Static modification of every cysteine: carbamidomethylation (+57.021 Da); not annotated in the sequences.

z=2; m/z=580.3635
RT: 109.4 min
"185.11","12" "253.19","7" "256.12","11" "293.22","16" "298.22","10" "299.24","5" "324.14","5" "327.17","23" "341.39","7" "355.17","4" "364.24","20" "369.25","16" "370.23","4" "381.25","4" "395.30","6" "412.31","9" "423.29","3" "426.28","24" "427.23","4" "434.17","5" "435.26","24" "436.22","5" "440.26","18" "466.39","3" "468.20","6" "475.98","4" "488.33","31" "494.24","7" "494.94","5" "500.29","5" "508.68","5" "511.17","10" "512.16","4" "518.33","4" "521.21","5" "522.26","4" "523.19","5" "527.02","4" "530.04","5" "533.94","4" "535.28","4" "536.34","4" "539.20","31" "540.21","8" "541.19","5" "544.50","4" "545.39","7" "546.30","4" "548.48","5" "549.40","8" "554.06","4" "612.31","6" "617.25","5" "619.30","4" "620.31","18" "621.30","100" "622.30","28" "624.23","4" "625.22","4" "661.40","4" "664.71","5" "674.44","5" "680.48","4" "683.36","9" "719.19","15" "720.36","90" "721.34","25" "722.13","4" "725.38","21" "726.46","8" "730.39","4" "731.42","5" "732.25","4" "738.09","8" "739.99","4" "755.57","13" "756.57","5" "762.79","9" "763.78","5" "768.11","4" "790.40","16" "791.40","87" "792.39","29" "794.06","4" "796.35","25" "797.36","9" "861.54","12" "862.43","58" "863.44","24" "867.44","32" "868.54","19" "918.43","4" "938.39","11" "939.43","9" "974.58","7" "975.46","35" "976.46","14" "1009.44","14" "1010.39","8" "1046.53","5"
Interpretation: LAIAAVWAAAAK(+4) (secure)
Precursor mass error: +5.3 ppm
Share of listed intensity explained: 67%
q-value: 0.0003
Protein match: tRNA (32-2'-O)-methyltransferase regulator THADA (THADA, Q6YHU6)
Position in protein: 1522-1533
Organism: Homo sapiens
Observed mass: 1158.712 Da
What each peak is:
  185.11 b(2)
  293.22 y(3)
  298.22 b(3)
  364.24 y(4)
  369.25 b(4)
  370.23 b(4) isotope
  412.31 a(5)
  435.26 y(5)
  436.22 y(5) isotope
  440.26 b(5)
  488.33 y(10)++
  521.21 b(6)-H2O
  539.20 b(6)
  540.21 b(6) isotope
  621.30 y(6)
  622.30 y(6) isotope
  720.36 y(7)
  721.34 y(7) isotope
  725.38 b(7)
  726.46 b(7) isotope
  791.40 y(8)
  792.39 y(8) isotope
  796.35 b(8)
  797.36 b(8) isotope
  862.43 y(9)
  863.44 y(9) isotope
  867.44 b(9)
  868.54 b(9) isotope
  938.39 b(10)
  975.46 y(10)
  976.46 y(10) isotope
  1009.44 b(11)
  1010.39 b(11) isotope
  1046.53 y(11)

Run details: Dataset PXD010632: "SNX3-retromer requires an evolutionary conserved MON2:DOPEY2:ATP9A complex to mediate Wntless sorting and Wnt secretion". Sample source (organism): Homo sapiens. The study identifies interaction partners of the retromer-associated sorting nexin SNX3 in human cells to understand how SNX3-retromer sorts the Wnt chaperone Wntless. GFP, GFP-SNX3 and GFP-SNX12 expressing RPE-1 cells were SILAC-labelled, immunoisolated with GFP traps, pooled and analysed together in one multiplexed LC-MS/MS dataset. Sample conditions: strain: RPE-1; material: cell lysate; extract: GFP nanotrap immunoprecipitation; silac channels: GFP (light), GFP-SNX3 (medium), GFP-SNX12 (heavy). Peptides were produced with trypsin as the protease. Instrument used: LTQ Orbitrap Velos. Fragmentation used: CID. The fragment scans are low resolution (about ±0.5 m/z).